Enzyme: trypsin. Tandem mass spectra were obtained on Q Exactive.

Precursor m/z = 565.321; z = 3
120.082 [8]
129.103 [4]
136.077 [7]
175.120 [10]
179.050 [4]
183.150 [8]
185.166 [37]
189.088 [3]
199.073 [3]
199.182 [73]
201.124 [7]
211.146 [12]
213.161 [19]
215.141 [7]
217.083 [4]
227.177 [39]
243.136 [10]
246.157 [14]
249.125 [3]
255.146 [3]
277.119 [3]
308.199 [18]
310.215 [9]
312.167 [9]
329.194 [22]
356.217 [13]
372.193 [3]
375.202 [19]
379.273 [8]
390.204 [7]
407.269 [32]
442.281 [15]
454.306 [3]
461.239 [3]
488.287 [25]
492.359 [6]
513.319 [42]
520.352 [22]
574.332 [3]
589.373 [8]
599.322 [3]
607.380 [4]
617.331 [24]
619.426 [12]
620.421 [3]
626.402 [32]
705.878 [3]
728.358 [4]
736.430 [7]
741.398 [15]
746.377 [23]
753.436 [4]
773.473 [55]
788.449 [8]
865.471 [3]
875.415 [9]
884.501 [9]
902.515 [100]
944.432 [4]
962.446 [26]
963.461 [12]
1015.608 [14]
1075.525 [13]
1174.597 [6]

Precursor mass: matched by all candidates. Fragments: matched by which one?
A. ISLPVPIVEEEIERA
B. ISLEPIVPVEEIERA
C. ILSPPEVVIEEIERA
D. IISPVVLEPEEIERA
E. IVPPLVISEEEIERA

E; IVPPLVISEEEIERA.

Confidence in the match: high
Peak annotations: 246.157 [y2 +RA], 375.202 [y3 +E], 488.287 [y4 +I], 617.331 [y5 +E], 746.377 [y6 +E], 875.415 [y7 +E], 962.446 [y8 +S], 1075.525 [y9 +I], 1174.597 [y10 +V], 741.398 [y13++ +PPL], 213.161 [b2 +IV], 310.215 [b3 +P], 407.269 [b4 +P], 520.352 [b5 +L], 619.426 [b6 +V], 599.322 [y5-H2O], 728.358 [y6-H2O], 944.432 [y8-H2O], 185.166 [a2], 379.273 [a4], 492.359 [a5], 308.199 [int PPL]